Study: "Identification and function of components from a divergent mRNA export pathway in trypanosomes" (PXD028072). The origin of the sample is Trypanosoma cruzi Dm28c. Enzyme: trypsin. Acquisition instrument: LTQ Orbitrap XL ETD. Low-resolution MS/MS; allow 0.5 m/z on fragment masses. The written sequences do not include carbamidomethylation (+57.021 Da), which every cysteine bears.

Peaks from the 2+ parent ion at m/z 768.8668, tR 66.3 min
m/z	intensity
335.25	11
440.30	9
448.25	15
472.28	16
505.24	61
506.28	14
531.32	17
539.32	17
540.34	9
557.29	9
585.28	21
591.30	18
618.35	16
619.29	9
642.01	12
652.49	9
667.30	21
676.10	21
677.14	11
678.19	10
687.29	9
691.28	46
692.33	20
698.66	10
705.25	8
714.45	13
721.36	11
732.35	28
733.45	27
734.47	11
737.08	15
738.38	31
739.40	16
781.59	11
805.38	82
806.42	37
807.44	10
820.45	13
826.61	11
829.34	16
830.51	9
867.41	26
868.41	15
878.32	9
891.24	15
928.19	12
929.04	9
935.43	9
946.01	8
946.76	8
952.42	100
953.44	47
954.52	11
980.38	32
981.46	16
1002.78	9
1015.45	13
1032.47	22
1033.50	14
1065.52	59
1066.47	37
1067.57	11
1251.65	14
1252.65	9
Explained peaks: 335.25 = y2 +CR, 448.25 = y3 +I, 505.24 = y4 +G, 691.28 = y5 +W, 805.38 = y6 +N, 952.42 = y7 +F, 1065.52 = y8 +L, 472.28 = b5, 585.28 = b6 +L, 732.35 = b7 +F, 1032.47 = b9 +NW, 935.43 = y7-NH3, 829.34 = b8-NH3, 1015.45 = b9-NH3, 557.29 = a6, 506.28 = y4 isotope, 692.33 = y5 isotope, 806.42 = y6 isotope, 830.51 = b8-NH3 isotope, 953.44 = y7 isotope, 1033.50 = b9 isotope, 1066.47 = y8 isotope
Peptide matches:
- AADDVLFNWGICR, 99%
Mods: only the fixed ones
Theoretical neutral mass: 1535.7191 Da
Precursor mass error: -0.0 ppm
Share of listed intensity explained: 54%
Bond coverage: 7 of 12
From protein: RNA helicase (TCDM_04784, V5BPT8)
Order taken from the database: A1-V5, C12-R13